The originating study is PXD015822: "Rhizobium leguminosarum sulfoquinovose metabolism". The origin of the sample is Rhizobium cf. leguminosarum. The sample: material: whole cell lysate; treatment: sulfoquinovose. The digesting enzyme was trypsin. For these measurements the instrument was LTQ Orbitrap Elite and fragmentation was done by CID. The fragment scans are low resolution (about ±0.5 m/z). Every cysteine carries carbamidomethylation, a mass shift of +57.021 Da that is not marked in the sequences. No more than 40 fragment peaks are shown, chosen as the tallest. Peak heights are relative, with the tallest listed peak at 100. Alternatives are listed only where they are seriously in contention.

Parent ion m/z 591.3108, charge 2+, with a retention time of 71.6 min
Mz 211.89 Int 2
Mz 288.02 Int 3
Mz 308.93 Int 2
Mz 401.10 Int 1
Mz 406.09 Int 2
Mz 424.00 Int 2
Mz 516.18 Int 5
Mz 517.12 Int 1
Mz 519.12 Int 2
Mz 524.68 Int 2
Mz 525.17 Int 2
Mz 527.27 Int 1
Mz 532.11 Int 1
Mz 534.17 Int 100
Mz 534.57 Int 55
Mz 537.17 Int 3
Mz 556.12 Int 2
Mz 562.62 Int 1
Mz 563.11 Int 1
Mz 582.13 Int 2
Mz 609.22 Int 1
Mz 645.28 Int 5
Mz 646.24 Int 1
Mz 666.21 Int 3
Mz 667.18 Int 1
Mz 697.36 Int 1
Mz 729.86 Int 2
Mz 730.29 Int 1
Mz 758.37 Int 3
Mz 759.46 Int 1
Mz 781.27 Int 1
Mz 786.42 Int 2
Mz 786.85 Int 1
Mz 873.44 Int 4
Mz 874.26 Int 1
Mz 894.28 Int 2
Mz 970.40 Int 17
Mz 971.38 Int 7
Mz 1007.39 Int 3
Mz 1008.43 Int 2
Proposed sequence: GGPPDLEDIIR
Conf.: confident, 99%
Precursor error: -1.5 ppm; Intensity explained: 67%; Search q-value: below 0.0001; Neutral mass: 1180.607 Da
Matched peaks: y9^2+ (534.17), y8 (970.40), y8 M+1 (971.38), y5 (645.28), y4 (516.18), y7 (873.44), y2 (288.02), b6 (537.17), y6 (758.37), b7 (666.21), b10 (1007.39), precursor-H2O^2+ (582.13), b5 (424.00), b6-H2O (519.12), b9 (894.28), b8 (781.27), y5 M+1 (646.24), y7 M+1 (874.26), y6 M+1 (759.46), y4 M+1 (517.12), b7 M+1 (667.18)